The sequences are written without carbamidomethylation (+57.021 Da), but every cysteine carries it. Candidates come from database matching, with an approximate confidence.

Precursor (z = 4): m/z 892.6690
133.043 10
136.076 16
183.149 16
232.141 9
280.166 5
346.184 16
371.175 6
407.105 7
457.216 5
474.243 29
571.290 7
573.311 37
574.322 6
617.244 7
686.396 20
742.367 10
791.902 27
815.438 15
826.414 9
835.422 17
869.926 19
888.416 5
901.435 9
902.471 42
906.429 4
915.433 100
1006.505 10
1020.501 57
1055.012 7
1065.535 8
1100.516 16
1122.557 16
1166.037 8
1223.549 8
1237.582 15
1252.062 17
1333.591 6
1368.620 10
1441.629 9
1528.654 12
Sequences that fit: {"NARDEGATGLRPSGTVSCPICMDGYSEIVQNGR": "very strong, 99%"}
PTMs: only the fixed ones
Calculated monoisotopic mass: 3566.6300 Da
Mass error: +4.7 ppm
Explained intensity: 89%
Protein match: E3 ubiquitin-protein ligase RNF4 (RNF4, P78317)
Residues: 115-147
Neutral mass: 3566.647 Da
Interpreted peaks: 232.141 (y2), 346.184 (y3), 474.243 (y4), 573.311 (y5), 686.396 (y6), 815.438 (y7), 902.471 (y8), 1065.535 (y9), 1122.557 (y10), 1237.582 (y11), 1368.620 (y12), 1528.654 (y13), 457.216 (b4), 571.290 (b11^2), 742.367 (b15^2), 791.902 (b16^2), 835.422 (b17^2), 915.433 (b18^2), 1020.501 (b20^2), 1100.516 (b21^2), 1166.037 (b22^2), 1223.549 (b23^2), 1252.062 (b24^2), 1333.591 (b25^2), 1441.629 (b27^2), 826.414 (b17-18^2), 906.429 (b18-18^2), 888.416 (prec-17^4), 371.175 (internal CPI), 407.105 (internal CMD), 617.244 (internal PICMD), 133.043 (imm. C(cam)), 136.076 (imm. Y)

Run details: The sample comes from Homo sapiens. Proteolysis: trypsin. Fragmentation was carried out by HCD.